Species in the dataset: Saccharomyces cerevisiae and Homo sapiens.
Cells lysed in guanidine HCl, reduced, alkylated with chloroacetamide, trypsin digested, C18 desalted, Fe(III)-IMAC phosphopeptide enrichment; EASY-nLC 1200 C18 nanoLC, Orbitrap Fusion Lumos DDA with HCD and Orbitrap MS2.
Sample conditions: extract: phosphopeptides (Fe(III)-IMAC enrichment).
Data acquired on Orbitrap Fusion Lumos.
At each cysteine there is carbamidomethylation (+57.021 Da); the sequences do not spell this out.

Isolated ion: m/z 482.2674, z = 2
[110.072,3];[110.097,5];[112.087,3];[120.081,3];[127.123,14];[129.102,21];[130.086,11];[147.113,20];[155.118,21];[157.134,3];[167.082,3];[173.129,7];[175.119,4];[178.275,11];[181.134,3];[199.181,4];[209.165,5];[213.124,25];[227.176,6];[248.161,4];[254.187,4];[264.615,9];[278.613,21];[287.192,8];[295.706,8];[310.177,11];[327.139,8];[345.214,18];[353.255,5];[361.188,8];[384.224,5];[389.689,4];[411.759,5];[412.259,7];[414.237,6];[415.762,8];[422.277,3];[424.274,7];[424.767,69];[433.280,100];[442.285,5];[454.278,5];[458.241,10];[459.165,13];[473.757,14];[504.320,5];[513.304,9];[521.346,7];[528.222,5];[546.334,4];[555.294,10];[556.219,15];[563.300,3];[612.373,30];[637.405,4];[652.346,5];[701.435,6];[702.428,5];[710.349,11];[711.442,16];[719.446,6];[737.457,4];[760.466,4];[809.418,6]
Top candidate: unidentified
Neutral mass: 962.520 Da